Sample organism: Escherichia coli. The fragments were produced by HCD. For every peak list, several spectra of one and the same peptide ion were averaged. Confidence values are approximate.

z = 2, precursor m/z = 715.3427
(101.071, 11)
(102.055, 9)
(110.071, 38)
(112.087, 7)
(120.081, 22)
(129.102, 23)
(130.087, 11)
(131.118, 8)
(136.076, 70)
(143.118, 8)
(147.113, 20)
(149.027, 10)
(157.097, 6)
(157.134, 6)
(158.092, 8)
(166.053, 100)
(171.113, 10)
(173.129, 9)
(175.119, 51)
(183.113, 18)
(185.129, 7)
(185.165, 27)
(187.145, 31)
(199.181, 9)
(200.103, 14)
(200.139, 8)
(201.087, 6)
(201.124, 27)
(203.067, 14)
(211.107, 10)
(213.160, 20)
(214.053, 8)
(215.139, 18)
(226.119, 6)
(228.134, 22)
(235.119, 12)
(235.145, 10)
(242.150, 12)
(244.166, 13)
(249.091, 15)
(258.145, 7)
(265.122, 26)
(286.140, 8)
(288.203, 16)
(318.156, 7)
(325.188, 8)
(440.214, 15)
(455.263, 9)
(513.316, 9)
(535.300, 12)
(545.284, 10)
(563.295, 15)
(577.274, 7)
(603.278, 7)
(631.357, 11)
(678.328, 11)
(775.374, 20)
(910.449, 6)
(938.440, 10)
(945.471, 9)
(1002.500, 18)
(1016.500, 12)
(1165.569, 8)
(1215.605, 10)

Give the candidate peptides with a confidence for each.
LNPTHPNIDYVM(+15.99)
Match confidence: confident

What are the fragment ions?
{"y1-CH4SO+": 102.06, "Imm-H": 110.07, "Imm-Y": 136.08, "y1+": 166.05, "a2+": 200.14, "y2-CH4SO+": 201.12, "b2-NH3+": 211.11, "b2+": 228.13, "y2+": 265.12, "b3+": 325.19, "internal-PNID": 440.21, "a5+": 535.30, "b5-H2O+": 545.28, "b5+": 563.30, "internal-PNIDY": 603.28, "b9+": 1002.50, "b10+": 1165.57}

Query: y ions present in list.
y1 and y2.

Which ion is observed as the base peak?
The ion at m/z 166.053 is y1+, corresponding to the last residue (M), charge 1+.

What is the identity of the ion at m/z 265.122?
That's y2+ at m/z 265.122, in other words the last 2 residues (VM), charge 1+.

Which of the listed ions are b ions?
b2, b3, b5, b9 and b10.